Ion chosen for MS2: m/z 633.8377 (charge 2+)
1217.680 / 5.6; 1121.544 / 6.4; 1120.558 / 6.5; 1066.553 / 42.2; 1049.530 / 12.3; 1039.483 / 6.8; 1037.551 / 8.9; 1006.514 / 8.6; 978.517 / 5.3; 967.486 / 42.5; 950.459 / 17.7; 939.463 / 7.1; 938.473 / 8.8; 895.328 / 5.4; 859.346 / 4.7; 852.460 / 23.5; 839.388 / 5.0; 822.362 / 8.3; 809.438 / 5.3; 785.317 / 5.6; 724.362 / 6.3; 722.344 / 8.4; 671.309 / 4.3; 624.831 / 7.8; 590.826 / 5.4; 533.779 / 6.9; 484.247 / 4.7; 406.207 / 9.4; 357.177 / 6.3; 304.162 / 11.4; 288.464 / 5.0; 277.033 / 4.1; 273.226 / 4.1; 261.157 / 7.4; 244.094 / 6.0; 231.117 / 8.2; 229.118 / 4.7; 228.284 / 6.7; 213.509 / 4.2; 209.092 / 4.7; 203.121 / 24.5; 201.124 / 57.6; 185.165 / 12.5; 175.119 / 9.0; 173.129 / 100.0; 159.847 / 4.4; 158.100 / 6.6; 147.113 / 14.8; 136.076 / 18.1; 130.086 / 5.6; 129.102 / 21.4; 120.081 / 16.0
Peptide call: SLVDLQLTNNK with a sodium ion in place of a proton (+21.982 Da) (unlocalised)
Posterior probability: 0.35
Marked peaks:
  129.102 y1-H2O
  130.086 y1-NH3
  147.113 y1
  173.129 a2
  201.124 b2
  261.157 y2
  484.247 y8(2+)
  533.779 y9(2+)
  624.831 parent-H2O(2+)
  950.459 y8-NH3
  967.486 y8
  1006.514 b9
  1049.530 y9-NH3
  1066.553 y9
  1120.558 b10

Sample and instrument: Digestion protease: trypsin. Analysis was carried out on Q Exactive.